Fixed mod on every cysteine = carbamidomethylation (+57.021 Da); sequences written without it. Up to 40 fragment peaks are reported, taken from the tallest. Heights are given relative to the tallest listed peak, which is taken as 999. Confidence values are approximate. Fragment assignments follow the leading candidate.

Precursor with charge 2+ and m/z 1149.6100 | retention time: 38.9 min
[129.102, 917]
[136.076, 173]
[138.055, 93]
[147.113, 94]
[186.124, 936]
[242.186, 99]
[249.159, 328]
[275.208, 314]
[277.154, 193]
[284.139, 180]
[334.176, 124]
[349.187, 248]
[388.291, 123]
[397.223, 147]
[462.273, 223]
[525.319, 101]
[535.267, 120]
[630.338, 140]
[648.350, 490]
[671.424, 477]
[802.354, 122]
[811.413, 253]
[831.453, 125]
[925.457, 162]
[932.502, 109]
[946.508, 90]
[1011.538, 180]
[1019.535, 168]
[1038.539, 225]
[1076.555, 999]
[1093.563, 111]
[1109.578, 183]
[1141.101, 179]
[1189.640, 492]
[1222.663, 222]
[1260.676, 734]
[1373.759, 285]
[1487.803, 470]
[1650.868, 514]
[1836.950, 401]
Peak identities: y1 +K at 147.113 | y2 +K at 275.208 | y3 +L at 388.291 | y5 +PW at 671.424 | y6 +C at 831.453 | y7 +T at 932.502 | y8 +S at 1019.535 | y9 +G at 1076.555 | y10 +I at 1189.640 | y11 +A at 1260.676 | y12 +L at 1373.759 | y13 +N at 1487.803 | y14 +Y at 1650.868 | y15 +W at 1836.950 | y17^2+ +GK at 1011.538 | b2 +IY at 277.154 | b3 +G at 334.176 | b4 +K at 462.273 | b5 +W at 648.350 | b6 +Y at 811.413 | b7 +N at 925.457 | b8 +L at 1038.539 | b9 +A at 1109.578 | b10 +I at 1222.663 | y1-H2O at 129.102 | b5-H2O at 630.338 | a2 at 249.159 | precursor-NH3^2+ at 1141.101 | internal-GK at 186.124 | internal-LK at 242.186 | internal-PW at 284.139 | internal-YGK at 349.187 | internal-PWL at 397.223 | internal-PWLK at 525.319 | internal-YGKW at 535.267 | imm. Y at 136.076
Proposed peptides:
1) IYGKWYNLAIGSTCPWLKK - secure, 99%
Molecular formula: C110H164N26O26S; Intensity explained: 96%; Backbone bonds with an ion: 16 of 18; Protein match: Protein AMBP (AMBP, P02760); Protein positions: 40-58; Organism: Homo sapiens; Residues whose order the peaks leave open: I1-Y2, P15-W16

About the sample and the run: Organism: Homo sapiens. Sample details: material: urine; clinical group: healthy; extract: protein fraction (ultrafiltration retentate, digested); fraction: fraction 7-9; method: LC-MS/MS, Q Exactive. The data were collected using HCD fragmentation.